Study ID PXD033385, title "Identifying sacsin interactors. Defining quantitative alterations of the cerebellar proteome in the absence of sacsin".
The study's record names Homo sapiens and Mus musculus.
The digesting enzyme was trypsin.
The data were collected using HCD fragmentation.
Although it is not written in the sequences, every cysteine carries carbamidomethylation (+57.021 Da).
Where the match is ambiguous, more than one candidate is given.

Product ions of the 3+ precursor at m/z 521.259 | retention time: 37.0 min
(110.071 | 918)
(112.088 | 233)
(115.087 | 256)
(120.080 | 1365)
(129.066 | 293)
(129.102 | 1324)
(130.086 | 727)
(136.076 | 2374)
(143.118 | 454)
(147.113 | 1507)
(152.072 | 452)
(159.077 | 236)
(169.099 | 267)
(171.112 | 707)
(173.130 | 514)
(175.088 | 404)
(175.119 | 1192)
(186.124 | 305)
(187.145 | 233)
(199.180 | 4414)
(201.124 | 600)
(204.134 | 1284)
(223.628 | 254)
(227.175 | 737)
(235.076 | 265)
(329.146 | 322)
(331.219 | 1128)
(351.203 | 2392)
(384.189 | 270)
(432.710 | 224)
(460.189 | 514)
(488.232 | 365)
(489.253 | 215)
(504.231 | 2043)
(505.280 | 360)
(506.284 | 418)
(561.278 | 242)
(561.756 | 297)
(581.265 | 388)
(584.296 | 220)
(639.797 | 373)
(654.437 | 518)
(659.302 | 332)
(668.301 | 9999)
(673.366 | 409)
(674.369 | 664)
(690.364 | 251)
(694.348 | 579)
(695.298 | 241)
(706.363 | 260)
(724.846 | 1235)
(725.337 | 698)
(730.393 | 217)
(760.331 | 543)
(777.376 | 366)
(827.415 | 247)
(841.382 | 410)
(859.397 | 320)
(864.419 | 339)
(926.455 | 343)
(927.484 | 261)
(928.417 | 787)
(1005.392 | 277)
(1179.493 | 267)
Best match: LIGGVDMVTDDDRR
Chance of being right: 99%
PTMs: none
Monoisotopic mass: 1560.7566 Da
Explained intensity: 51%
Bonds covered: 9 of 13
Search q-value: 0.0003
Precursor neutral mass: 1560.755 Da
Termini: one end was not made by the enzyme
Fragment assignments: 175.119 is y1 | 331.219 is y2 | 223.628 is y3^2 | 561.278 is y4 | 504.231 is y8^2 | 561.756 is y9^2 | 639.797 is y11^2 | 668.301 is y12^2 | 724.846 is y13^2 | 227.175 is b2 | 760.331 is y6-NH3 | 859.397 is y7-NH3 | 659.302 is y12-H2O^2 | 199.180 is a2 | 143.118 is int IG-CO | 171.112 is int IG | 173.130 is int VT-CO | 201.124 is int VT | 329.146 is int GGVD | 112.088 is imm(R-NH3)